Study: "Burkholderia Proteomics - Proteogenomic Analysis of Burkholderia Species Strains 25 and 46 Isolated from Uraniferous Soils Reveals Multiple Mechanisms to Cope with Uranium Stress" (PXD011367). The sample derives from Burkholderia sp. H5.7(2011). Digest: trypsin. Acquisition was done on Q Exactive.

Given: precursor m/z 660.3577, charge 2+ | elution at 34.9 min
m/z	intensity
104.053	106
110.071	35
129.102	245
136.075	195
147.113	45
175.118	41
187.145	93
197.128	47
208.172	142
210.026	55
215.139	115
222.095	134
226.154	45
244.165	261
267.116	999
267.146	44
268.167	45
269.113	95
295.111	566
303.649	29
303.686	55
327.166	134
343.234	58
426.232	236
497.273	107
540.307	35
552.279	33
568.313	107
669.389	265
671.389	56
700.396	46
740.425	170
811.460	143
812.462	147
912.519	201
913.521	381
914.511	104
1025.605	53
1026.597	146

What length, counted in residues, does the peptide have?
Residues: 13.

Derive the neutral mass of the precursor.
The neutral mass is 1318.701 Da, from (m/z − 1.00728) × 2.

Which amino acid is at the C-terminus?
K (lysine).

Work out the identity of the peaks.
147.11 y1, 244.17 y2, 343.23 y3, 669.39 y7, 740.43 y8, 811.46 y9, 912.52 y10, 1025.61 y11, 295.11 b2, 129.10 y1-H2O, 226.15 y2-H2O, 267.12 a2, 187.15 int IT-CO, 197.13 int VP, 215.14 int IT, 268.17 int AVP, 327.17 int APTG, 426.23 int PTGAV, 104.05 immonium M, 136.08 immonium Y, 812.46 y9 iso1

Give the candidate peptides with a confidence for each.
1. MYITAAPTGAVPK (99%)